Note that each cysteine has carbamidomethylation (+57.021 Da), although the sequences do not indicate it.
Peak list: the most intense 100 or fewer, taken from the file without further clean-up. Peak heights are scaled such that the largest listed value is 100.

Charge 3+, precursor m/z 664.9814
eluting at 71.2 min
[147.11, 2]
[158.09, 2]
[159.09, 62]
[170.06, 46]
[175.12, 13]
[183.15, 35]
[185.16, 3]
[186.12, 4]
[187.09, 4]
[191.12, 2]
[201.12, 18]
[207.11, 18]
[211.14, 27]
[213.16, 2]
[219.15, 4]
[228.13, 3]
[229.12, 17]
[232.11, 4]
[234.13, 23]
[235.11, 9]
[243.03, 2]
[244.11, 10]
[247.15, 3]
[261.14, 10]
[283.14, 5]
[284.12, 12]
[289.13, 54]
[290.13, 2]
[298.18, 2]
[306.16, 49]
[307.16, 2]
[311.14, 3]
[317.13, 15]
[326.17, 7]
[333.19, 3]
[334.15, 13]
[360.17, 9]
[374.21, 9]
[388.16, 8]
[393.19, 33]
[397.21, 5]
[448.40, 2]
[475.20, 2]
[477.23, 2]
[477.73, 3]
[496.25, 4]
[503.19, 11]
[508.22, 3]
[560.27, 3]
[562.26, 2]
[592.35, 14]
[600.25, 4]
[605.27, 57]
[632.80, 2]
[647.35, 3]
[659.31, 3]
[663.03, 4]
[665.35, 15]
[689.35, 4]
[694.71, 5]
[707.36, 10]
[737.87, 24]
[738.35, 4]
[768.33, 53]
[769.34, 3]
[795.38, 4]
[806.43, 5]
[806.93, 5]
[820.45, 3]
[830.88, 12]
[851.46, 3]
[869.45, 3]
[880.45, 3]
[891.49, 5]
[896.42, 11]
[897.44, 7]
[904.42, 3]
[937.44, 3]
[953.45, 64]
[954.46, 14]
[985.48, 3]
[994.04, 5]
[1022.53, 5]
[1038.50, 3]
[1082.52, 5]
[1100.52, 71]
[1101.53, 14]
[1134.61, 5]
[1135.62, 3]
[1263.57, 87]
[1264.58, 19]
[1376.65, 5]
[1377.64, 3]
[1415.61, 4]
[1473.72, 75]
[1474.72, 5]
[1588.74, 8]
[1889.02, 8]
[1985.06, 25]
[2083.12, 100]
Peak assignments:
| m/z | ion |
|---|---|
| 175.12 | y1 +R |
| 306.16 | y2 +M |
| 393.19 | y3 +S |
| 508.22 | y4 +D |
| 605.27 | y5 +P |
| 768.33 | y6 +Y |
| 896.42 | y7 +K |
| 953.45 | y8 +G |
| 477.23 | y8++ |
| 1100.52 | y9 +F |
| 1263.57 | y10 +Y |
| 1376.65 | y11 +I |
| 1473.72 | y12 +P |
| 1588.74 | y13 +D |
| 158.09 | y1-NH3 |
| 289.13 | y2-NH3 |
| 1082.52 | y9-H2O |
| 659.31 | precursor-NH3+++ |
| 183.15 | int. PI-CO |
| 186.12 | int. GK |
| 211.14 | int. PI |
| 283.14 | int. YF-CO |
| 284.12 | int. ADP |
| 311.14 | int. YF |
| 326.17 | int. DPI |
| 333.19 | int. FGK |
| 374.21 | int. PIY |
| 397.21 | int. ADPI |
| 496.25 | int. YFGK |
| 159.09 | Imm-W |
| 290.13 | y2-NH3 iso1 |
| 307.16 | y2 iso1 |
| 769.34 | y6 iso1 |
| 954.46 | y8 iso1 |
| 1101.53 | y9 iso1 |
| 1264.58 | y10 iso1 |
| 1474.72 | y12 iso1 |
Interpretation: WFADPIYFGKYPDSMR, confident
Modifications: none | Theoretical neutral mass: 1991.9240 Da | Error: -0.8 ppm | Matched intensity: 60% | Bonds covered: 13 of 15 | Residues the ladder does not order: W1-A3

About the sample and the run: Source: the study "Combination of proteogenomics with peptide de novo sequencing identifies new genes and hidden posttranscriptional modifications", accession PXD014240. Sample: Sordaria macrospora. Proteins were digested with trypsin.